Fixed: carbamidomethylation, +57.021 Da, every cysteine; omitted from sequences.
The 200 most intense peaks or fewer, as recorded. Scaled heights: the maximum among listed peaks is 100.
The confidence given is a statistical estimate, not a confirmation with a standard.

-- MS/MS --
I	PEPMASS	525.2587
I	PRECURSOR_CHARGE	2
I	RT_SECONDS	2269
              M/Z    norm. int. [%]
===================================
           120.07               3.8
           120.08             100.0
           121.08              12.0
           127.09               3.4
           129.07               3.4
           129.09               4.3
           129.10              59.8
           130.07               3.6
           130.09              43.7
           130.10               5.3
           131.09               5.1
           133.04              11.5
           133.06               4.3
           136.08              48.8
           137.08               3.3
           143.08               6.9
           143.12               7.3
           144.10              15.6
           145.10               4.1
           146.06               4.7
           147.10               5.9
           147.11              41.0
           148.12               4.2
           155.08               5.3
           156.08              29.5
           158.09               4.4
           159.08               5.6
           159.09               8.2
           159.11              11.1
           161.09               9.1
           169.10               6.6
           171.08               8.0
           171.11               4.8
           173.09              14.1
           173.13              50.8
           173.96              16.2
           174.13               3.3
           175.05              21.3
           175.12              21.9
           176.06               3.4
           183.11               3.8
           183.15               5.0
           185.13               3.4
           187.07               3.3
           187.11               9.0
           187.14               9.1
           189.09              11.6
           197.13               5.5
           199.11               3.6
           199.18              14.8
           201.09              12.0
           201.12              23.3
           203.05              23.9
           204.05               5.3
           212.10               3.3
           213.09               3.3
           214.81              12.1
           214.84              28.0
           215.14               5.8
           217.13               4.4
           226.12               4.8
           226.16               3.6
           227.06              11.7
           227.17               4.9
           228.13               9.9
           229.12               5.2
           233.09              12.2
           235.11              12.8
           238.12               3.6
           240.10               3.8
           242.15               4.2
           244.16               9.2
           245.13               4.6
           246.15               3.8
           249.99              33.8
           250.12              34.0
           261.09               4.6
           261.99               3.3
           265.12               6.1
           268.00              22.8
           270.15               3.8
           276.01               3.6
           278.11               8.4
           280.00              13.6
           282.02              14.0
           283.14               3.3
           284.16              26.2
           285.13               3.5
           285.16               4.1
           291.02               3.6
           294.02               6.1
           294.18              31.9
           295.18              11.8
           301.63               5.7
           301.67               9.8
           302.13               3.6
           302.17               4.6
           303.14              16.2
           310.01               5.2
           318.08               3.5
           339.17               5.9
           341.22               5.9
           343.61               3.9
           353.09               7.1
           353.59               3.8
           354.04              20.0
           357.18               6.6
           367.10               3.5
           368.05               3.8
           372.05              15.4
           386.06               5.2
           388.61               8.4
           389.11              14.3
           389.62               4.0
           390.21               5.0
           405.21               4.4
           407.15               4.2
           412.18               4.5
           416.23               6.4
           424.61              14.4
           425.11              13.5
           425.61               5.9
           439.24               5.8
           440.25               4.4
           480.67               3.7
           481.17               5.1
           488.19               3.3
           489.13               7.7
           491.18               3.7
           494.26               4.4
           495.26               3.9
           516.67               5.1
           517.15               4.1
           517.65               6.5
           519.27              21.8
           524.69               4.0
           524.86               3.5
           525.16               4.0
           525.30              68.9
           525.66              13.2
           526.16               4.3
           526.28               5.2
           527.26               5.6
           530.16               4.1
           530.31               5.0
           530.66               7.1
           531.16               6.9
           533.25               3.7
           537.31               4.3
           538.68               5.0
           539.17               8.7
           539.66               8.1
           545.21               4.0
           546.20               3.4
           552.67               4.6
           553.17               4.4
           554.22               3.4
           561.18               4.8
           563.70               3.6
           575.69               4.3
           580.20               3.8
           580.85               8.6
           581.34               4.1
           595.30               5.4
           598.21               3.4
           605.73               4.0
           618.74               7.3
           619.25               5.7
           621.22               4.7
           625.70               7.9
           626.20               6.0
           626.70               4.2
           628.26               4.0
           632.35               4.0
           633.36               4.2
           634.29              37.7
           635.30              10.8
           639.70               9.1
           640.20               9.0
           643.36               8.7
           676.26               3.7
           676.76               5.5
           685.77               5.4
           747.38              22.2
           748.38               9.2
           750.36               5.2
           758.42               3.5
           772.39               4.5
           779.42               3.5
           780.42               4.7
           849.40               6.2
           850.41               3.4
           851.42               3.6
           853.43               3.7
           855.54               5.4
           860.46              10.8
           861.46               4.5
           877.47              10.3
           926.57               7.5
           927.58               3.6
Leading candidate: NYEVQLFH
Assignment confidence: 40%
Close rivals: n/a
Neutral mass: 1048.503 Da
Explained peaks:
m/z 120.08: imm. F
m/z 136.08: imm. Y
m/z 634.29: b5
m/z 250.12: a2
m/z 156.08: y1
m/z 747.38: b6
m/z 303.14: y2
m/z 121.08: imm. F isotope
m/z 635.30: b5 isotope
m/z 748.38: b6 isotope
m/z 643.36: y5
m/z 278.11: b2
m/z 357.18: internal-EVQ
m/z 416.23: y3
m/z 339.17: internal-EVQ-H2O
m/z 341.22: internal-VQL
m/z 527.26: y4-NH3
m/z 526.28: y4-H2O
m/z 261.09: b2-NH3
m/z 772.39: y6
m/z 407.15: b3
m/z 137.08: imm. Y isotope

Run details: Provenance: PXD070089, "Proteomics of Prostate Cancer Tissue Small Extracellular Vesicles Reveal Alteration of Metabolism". Taxon: Mus musculus. The protease here was trypsin. Fragmentation was carried out by HCD, with Q Exactive HF as the instrument.